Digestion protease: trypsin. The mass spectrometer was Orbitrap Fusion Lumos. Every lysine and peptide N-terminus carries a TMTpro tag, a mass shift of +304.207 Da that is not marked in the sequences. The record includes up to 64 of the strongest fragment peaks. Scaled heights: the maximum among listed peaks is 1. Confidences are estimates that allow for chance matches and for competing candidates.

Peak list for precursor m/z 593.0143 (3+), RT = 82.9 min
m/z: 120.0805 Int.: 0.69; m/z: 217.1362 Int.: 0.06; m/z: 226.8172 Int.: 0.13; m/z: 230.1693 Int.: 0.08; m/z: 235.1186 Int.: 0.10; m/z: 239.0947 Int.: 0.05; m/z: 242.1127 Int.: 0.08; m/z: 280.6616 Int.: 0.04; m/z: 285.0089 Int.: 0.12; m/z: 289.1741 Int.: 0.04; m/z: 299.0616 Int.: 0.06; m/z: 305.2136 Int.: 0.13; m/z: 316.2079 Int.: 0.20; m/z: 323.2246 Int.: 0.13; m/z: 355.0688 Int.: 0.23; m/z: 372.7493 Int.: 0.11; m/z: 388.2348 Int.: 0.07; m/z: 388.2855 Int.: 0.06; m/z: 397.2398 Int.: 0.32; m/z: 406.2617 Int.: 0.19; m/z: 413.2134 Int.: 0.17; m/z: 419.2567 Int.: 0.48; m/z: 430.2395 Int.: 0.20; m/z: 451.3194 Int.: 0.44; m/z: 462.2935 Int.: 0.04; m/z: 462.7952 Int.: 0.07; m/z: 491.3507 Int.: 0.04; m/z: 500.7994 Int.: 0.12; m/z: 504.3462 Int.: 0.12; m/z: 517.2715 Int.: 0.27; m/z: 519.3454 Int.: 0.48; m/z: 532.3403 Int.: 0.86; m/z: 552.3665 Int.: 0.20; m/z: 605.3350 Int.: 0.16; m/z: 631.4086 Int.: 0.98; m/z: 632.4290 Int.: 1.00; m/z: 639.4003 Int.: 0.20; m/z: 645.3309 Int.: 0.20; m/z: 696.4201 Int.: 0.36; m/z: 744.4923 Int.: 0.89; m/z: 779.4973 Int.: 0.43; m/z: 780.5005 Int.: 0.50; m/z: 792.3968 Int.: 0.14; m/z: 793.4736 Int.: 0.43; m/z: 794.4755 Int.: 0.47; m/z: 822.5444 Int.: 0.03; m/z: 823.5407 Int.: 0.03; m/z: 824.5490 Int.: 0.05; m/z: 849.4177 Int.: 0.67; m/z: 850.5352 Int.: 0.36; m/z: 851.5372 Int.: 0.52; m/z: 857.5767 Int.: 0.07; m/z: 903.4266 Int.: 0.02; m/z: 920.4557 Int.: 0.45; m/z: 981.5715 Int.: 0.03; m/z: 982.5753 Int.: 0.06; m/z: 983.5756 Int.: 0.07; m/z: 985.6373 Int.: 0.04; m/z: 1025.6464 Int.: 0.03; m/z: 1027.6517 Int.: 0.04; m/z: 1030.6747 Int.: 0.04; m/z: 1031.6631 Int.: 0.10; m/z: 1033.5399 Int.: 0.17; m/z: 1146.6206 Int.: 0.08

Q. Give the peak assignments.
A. {"y4": 430.2395, "y5 +S": 517.2715, "y6 +Q": 645.3309, "y7 +F": 792.3968, "y8 +G": 849.4177, "y9 +A": 920.4557, "y10 +L": 1033.5399, "y11 +L": 1146.6206, "b1 +N": 419.2567, "b2 +I": 532.3403, "b3 +V": 631.4086, "b4 +L": 744.4923, "b5 +L": 857.5767, "b7 +AG": 985.6373, "y4-NH3": 413.2134, "y9-NH3": 903.4266, "a2": 504.3462, "internal SPG": 242.1127, "immonium F": 120.0805, "whole tag": 305.2136}

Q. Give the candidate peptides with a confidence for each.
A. NIVLLAGFQSPGTR (99%)
Further peaks fit a co-eluting peptide: TLIFAMPGSTK/3 at m/z 592.02, with y1 451.3194, b2 519.3454, y2 552.3665, b3 632.4290, y3 639.4003, y4 696.4201, b4 779.4973, y5 793.4736, b5 850.5352, b6 981.5715